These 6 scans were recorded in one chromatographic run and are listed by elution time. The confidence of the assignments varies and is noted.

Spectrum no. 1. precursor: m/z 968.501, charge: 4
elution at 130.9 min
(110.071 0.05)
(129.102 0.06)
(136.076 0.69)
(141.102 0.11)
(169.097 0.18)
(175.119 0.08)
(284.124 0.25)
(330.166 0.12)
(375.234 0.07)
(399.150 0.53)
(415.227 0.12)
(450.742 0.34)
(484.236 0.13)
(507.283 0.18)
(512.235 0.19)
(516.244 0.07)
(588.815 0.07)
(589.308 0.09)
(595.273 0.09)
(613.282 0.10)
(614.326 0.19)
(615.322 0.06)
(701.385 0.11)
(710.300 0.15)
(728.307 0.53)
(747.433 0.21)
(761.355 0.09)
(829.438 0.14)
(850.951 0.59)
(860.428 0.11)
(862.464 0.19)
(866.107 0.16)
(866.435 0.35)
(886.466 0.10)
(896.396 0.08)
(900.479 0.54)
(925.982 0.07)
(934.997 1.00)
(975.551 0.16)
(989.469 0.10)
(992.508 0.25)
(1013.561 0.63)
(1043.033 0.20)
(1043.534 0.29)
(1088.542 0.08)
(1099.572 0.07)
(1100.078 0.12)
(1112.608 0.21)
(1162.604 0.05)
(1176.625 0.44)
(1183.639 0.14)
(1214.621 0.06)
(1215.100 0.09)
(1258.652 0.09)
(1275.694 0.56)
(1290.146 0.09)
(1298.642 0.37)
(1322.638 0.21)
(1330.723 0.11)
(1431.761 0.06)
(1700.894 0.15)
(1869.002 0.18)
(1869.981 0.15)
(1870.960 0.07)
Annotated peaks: 175.119 -> y1 +R, 375.234 -> y3 +LS, 747.433 -> y7, 862.464 -> y8 +D, 975.551 -> y9 +L, 1112.608 -> y10 +H, 1183.639 -> y11 +A, 1330.723 -> y12 +F, 1431.761 -> y13 +T, 1700.894 -> y16 +PAT, 850.951 -> y16^2, 886.466 -> y17^2 +A, 1869.002 -> y18 +P, 934.997 -> y18^2, 992.508 -> y19^2 +D, 1043.033 -> y20^2 +T, 1099.572 -> y21^2 +L, 1298.642 -> y25^2, 866.107 -> y25^3, 701.385 -> b7, 829.438 -> b8 +Q, 415.227 -> b8^2, 900.479 -> b9 +A, 450.742 -> b9^2, 1013.561 -> b10 +I, 507.283 -> b10^2, 1176.625 -> b11 +Y, 588.815 -> b11^2, 1275.694 -> b12 +V, 925.982 -> y18-H2O^2, 1290.146 -> y25-NH3^2, 169.097 -> b2-NH3, 284.124 -> b3-NH3, 1258.652 -> b12-NH3, 1869.981 -> b18-H2O, 1870.960 -> b18-NH3, 330.166 -> internal S[+27.9949]IT, 399.150 -> internal PADD, 512.235 -> internal PADDL, 613.282 -> internal PADDLT, 110.071 -> H immonium, 136.076 -> Y immonium, 866.435 -> y25^3 isotope, 1043.534 -> y20^2 isotope, 1100.078 -> y21^2 isotope
Match: KGS[+27.9949]ITSVQAIYVPADDLTDPAPATTFAHLDATTVLSR - 0.55; KGSITS[+27.9949]VQAIYVPADDLTDPAPATTFAHLDATTVLSR - 0.20; KGSIT[+27.9949]SVQAIYVPADDLTDPAPATTFAHLDATTVLSR - 0.10
Neutral mass: 3869.975 Da

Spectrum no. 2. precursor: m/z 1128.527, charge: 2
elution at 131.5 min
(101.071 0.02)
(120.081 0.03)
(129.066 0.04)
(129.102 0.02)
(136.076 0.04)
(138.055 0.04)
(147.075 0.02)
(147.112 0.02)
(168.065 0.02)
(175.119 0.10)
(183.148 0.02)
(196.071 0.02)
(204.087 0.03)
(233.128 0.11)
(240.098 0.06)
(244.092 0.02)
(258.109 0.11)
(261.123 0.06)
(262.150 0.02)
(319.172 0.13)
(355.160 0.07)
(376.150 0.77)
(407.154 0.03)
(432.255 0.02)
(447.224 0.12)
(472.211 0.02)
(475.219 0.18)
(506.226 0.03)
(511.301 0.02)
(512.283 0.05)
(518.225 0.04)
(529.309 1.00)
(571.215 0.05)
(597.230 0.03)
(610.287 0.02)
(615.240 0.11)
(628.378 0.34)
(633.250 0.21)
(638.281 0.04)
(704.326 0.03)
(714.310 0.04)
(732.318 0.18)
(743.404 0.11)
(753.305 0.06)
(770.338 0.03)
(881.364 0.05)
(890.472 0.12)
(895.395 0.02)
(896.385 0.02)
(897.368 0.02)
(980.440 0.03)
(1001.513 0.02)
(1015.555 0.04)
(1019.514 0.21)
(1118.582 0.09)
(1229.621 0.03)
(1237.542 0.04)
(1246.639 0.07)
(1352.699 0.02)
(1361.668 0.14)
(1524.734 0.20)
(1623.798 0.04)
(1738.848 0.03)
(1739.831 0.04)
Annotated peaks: 175.119 -> y1 +R, 262.150 -> y2 +S, 319.172 -> y3 +G, 432.255 -> y4 +I, 529.309 -> y5 +P, 628.378 -> y6 +V, 743.404 -> y7 +D, 890.472 -> y8 +F, 1019.514 -> y9 +E, 1118.582 -> y10 +V, 1246.639 -> y11 +Q, 1361.668 -> y12 +D, 1524.734 -> y13 +Y, 1623.798 -> y14 +V, 258.109 -> b2 +[+27.9949]-TQ, 355.160 -> b3 +P, 518.225 -> b4 +Y, 633.250 -> b5 +D, 732.318 -> b6 +V, 1237.542 -> b10, 511.301 -> y5-H2O, 512.283 -> y5-NH3, 1001.513 -> y9-H2O, 1229.621 -> y11-NH3, 240.098 -> b2-H2O, 615.240 -> b5-H2O, 714.310 -> b6-H2O, 704.326 -> a6, 233.128 -> internal PY-CO, 244.092 -> internal DQ, 261.123 -> internal PY, 376.150 -> internal PYD, 407.154 -> internal YDQ, 475.219 -> internal PYDV, 506.226 -> internal VYDQ, 638.281 -> internal PYDVY, 753.305 -> internal PYDVYD, 101.071 -> Q immonium, 120.081 -> F immonium, 136.076 -> Y immonium
Match: [+27.9949]-TQPYDVYDQVEFDVPIGSR - 0.85
Chemical formula: C101H146N24O35
Intensity explained: 87%
Backbone bonds with an ion: 17 of 18
Neutral mass: 2255.039 Da

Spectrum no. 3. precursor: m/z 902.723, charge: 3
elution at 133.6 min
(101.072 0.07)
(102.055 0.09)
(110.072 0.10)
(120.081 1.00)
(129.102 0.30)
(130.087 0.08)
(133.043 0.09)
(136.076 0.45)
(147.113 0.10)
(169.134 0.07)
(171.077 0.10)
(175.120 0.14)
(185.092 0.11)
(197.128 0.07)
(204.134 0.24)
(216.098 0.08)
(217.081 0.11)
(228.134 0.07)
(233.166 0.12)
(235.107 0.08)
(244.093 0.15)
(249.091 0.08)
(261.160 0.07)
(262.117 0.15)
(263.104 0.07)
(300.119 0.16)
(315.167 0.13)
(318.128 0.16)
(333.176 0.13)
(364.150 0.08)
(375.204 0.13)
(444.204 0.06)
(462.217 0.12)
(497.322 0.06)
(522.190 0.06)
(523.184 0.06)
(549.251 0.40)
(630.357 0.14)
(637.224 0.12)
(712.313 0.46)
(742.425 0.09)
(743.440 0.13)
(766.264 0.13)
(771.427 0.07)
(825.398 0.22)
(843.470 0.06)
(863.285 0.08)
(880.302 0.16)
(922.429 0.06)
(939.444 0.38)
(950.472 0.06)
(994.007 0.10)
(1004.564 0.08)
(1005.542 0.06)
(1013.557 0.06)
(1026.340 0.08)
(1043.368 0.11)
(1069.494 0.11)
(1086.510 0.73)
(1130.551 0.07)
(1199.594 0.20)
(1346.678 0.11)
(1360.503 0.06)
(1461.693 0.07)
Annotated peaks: 147.113 -> y1 +K, 204.134 -> y2 +G, 333.176 -> y3 +E, 462.217 -> y4 +E, 549.251 -> y5 +S, 712.313 -> y6 +Y, 825.398 -> y7 +L, 939.444 -> y8 +N, 1086.510 -> y9 +F, 1199.594 -> y10 +I, 1346.678 -> y11 +F, 1461.693 -> y12 +D, 244.093 -> b2 +NE, 523.184 -> b4 +KC[+47.9847], 637.224 -> b5 +N, 766.264 -> b6 +E, 880.302 -> b7 +N, 1043.368 -> b8 +Y, 522.190 -> b8^2, 1360.503 -> b11 +TTD, 129.102 -> y1-H2O, 130.087 -> y1-NH3, 315.167 -> y3-H2O, 444.204 -> y4-H2O, 1069.494 -> y9-NH3, 863.285 -> b7-NH3, 1026.340 -> b8-NH3, 216.098 -> a2, 217.081 -> internal TD, 228.134 -> internal NL, 233.166 -> internal FI-CO, 235.107 -> internal DF-CO, 261.160 -> internal FI, 262.117 -> internal FN, 263.104 -> internal DF, 300.119 -> internal TTD-H2O, 318.128 -> internal TTD, 364.150 -> internal TDF, 375.204 -> internal IFN, 102.055 -> E immonium, 120.081 -> F immonium, 136.076 -> Y immonium
Match: NEKC[+47.9847]NENYTTDFIFNLYSEEGK - 0.90
Chemical formula: C116H168N28O45S
Intensity explained: 80%
Backbone bonds with an ion: 18 of 21
Neutral mass: 2705.147 Da

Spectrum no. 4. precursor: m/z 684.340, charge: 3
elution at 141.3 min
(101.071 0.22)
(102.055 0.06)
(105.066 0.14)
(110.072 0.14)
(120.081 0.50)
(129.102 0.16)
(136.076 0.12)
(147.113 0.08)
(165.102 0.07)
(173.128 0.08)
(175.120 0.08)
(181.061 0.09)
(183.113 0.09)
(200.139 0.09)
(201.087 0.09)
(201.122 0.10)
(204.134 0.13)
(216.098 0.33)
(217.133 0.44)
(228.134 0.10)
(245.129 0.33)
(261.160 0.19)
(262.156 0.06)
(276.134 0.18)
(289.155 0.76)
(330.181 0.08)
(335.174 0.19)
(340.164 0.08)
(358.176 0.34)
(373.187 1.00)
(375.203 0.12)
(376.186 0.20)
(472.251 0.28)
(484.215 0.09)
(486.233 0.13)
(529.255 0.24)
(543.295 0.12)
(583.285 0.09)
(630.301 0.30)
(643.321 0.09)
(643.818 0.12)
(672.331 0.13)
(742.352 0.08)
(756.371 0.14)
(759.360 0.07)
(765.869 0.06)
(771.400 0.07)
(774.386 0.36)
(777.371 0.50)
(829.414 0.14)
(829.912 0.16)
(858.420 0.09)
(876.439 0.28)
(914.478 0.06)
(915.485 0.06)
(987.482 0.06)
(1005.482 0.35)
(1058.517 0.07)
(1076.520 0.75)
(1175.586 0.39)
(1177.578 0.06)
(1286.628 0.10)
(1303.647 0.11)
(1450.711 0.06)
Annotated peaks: 147.113 -> y1 +K, 204.134 -> y2 +G, 335.174 -> y3 +M, 529.255 -> y5 +GH, 630.301 -> y6 +T, 777.371 -> y7 +F, 1005.482 -> y9 +EV, 1076.520 -> y10 +A, 1303.647 -> y12 +QV, 1450.711 -> y13 +F, 774.386 -> y14^2 +P, 289.155 -> b2 +[+27.9949]-FL, 376.186 -> b3 +S, 129.102 -> y1-H2O, 759.360 -> y7-H2O, 1058.517 -> y10-H2O, 1286.628 -> y12-NH3, 643.321 -> y12-H2O^2, 643.818 -> y12-NH3^2, 765.869 -> y14-NH3^2, 829.414 -> y15-H2O^2, 358.176 -> b3-H2O, 486.233 -> b4-H2O, 583.285 -> b5-H2O, 858.420 -> b7-H2O, 261.160 -> a2, 173.128 -> internal LS-CO, 183.113 -> internal LS-H2O, 200.139 -> internal QV-CO, 201.087 -> internal AE, 201.122 -> internal LS, 216.098 -> internal SQ, 217.133 -> internal PF-CO, 228.134 -> internal QV, 245.129 -> internal PF, 276.134 -> internal FQ, 373.187 -> internal QPF, 375.203 -> internal FQV, 543.295 -> internal PFQVA, 672.331 -> internal PFQVAE, 101.071 -> Q immonium, 102.055 -> E immonium, 110.072 -> H immonium, 120.081 -> F immonium, 829.912 -> y15-H2O^2 isotope
Match: [+27.9949]-FLSQPFQVAEVFTGHMGK - 0.75; FLS[+27.9949]QPFQVAEVFTGHMGK - 0.10
Neutral mass: 2049.998 Da

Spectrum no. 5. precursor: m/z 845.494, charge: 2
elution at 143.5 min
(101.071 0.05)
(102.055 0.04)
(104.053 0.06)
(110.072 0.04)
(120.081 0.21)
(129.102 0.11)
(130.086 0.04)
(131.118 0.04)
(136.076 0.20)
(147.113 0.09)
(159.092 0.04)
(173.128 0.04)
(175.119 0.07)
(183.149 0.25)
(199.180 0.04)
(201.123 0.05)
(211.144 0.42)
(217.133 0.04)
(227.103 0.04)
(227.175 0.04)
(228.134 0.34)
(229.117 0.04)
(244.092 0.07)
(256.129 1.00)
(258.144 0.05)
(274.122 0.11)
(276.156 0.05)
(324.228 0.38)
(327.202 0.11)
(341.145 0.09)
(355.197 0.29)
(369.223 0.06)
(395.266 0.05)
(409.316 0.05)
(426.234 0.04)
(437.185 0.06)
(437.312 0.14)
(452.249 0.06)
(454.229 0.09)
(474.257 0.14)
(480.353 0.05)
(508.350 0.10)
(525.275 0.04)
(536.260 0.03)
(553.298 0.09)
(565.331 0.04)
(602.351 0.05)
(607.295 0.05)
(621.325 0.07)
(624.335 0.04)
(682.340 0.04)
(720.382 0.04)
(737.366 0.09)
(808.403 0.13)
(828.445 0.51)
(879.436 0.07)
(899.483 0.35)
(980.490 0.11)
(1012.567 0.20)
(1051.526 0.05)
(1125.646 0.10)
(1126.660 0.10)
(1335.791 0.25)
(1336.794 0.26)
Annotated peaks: 147.113 -> y1 +K, 276.156 -> y2 +E, 602.351 -> y5 +NLV, 828.445 -> y7 +PE, 899.483 -> y8 +A, 1012.567 -> y9 +L, 1125.646 -> y10 +L, 1335.791 -> y12 +PL, 256.129 -> b2 +[+27.9949]-NL, 355.197 -> b3 +V, 452.249 -> b4 +P, 565.331 -> b5 +L, 129.102 -> y1-H2O, 130.086 -> y1-NH3, 258.144 -> y2-H2O, 228.134 -> a2, 327.202 -> a3, 183.149 -> internal PL-CO, 199.180 -> internal LL-CO, 201.123 -> internal VE-CO, 211.144 -> internal PL, 227.103 -> internal PE, 227.175 -> internal LL, 229.117 -> internal VE, 244.092 -> internal EN, 324.228 -> internal PLL, 341.145 -> internal PEN, 395.266 -> internal LLAP, 437.312 -> internal PLLL, 454.229 -> internal PENL, 508.350 -> internal PLLLA, 553.298 -> internal PENLV, 682.340 -> internal PENLVE, 102.055 -> E immonium, 1336.794 -> y12 isotope
Match: [+27.9949]-NLVPLLLAPENLVEK - 0.90
Chemical formula: C78H132N18O23
Intensity explained: 74%
Backbone bonds with an ion: 10 of 14
Neutral mass: 1688.973 Da

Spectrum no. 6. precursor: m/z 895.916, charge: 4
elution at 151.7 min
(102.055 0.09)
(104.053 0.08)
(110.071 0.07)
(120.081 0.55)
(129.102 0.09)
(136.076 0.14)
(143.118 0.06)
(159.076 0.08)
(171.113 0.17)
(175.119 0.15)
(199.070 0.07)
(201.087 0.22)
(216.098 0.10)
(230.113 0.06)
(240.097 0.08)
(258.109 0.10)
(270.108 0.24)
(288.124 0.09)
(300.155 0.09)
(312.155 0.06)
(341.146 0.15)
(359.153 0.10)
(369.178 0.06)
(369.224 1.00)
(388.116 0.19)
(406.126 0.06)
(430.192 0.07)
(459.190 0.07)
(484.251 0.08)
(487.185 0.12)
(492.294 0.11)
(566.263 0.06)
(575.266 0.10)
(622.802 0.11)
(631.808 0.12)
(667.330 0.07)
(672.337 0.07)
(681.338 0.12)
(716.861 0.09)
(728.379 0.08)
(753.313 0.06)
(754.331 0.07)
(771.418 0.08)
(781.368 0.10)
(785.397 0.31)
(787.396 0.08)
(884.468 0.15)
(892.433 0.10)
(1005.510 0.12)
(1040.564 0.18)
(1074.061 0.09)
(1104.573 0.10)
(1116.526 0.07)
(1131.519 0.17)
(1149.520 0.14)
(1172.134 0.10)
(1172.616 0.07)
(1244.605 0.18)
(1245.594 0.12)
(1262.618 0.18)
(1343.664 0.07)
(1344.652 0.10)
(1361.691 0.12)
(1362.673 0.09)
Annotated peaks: 175.119 -> y1 +R, 369.224 -> y3 +PP, 484.251 -> y4 +D, 728.379 -> y6 +ML, 785.397 -> y7 +G, 884.468 -> y8 +V, 1040.564 -> y10 +GV, 406.126 -> b3 +EEM[+15.9949], 388.116 -> b3-H2O, 487.185 -> b4-H2O, 102.055 -> a1, 104.053 -> M immonium, 120.081 -> F immonium, 136.076 -> Y immonium
Match: EEM[+15.9949]VLDDSAKFMEYEMDLTFVGVVGMLDPPR with an M+1 precursor - 0.90
Chemical formula: C157H243N35O52S4
Intensity explained: 38%
Backbone bonds with an ion: 8 of 30
Neutral mass: 3579.635 Da (M+1 peak)

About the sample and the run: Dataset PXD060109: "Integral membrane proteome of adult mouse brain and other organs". In terms of species, the sample is from Mus musculus. Experimental condition: genotype: wild type; material: skeletal muscle; extract: integral membrane fraction (carbonate-extracted); time: adult. The proteins were cleaved with trypsin.